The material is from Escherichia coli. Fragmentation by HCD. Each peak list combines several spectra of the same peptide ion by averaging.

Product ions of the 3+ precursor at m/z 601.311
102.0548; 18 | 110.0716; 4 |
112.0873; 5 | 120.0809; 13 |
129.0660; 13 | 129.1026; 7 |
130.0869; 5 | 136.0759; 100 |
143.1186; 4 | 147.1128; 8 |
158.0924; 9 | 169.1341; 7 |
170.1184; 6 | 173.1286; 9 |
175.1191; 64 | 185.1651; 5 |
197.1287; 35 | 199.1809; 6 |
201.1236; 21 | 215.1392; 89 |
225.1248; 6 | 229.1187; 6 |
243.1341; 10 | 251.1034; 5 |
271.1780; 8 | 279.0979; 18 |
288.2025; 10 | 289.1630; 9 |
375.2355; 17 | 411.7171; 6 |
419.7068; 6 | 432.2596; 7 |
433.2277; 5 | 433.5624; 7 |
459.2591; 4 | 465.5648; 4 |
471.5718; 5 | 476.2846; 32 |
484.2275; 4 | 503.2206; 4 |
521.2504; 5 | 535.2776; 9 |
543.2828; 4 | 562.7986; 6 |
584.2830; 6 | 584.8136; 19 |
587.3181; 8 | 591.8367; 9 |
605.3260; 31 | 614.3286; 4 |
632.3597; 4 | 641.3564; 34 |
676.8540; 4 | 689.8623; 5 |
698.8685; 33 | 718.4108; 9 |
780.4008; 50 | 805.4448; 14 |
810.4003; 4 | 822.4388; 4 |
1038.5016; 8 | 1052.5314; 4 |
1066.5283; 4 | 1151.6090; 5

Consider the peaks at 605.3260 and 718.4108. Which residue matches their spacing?
Observed difference: 113.0848. Matching residue: leucine or isoleucine (L/I). Residue mass: 113.0841.

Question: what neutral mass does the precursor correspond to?
1800.911 Da, which is the difference m/z − 1.00728 multiplied by 3.

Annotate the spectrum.
| m/z | ion |
|---|---|
| 175.1191 | y_1 |
| 288.2025 | y_2 |
| 375.2355 | y_3 |
| 476.2846 | y_4 |
| 605.3260 | y_5 |
| 718.4108 | y_6 |
| 805.4448 | y_7 |
| 535.2776 | y_9(2+) |
| 584.8136 | y_10(2+) |
| 641.3564 | y_11(2+) |
| 698.8685 | y_12(2+) |
| 780.4008 | y_13(2+) |
| 243.1341 | b_2 |
| 158.0924 | y_1-NH3 |
| 271.1780 | y_2-NH3 |
| 459.2591 | y_4-NH3 |
| 587.3181 | y_5-H2O |
| 1052.5314 | y_9-NH3 |
| 689.8623 | y_12-H2O(2+) |
| 225.1248 | b_2-H2O |
| 102.0548 | a_1 |
| 215.1392 | a_2 |
| 173.1286 | int(SL-CO) |
| 201.1236 | int(SL) |
| 229.1187 | int(DI) |
| 251.1034 | int(YD-CO) |
| 279.0979 | int(YD) |
| 112.0873 | R-NH3 immonium |
| 136.0759 | Y immonium |

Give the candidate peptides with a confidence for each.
{"EIYDIVLESLETSLR plus a sodium ion in place of a proton (+21.982 Da), site not determined": 0.99}

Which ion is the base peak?
That's Y immonium at m/z 136.0759, in other words the immonium ion of tyrosine.

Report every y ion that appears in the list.
y1, y2, y3, y4, y5, y6, y7, y9, y10, y11, y12 and y13.

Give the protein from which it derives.
Xaa-Pro aminopeptidase (pepP, P15034), residues 289 to 303.

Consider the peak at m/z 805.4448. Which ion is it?
The annotation at m/z 805.4448 is y_7, which stands for the last 7 residues (SLETSLR), charge 1+.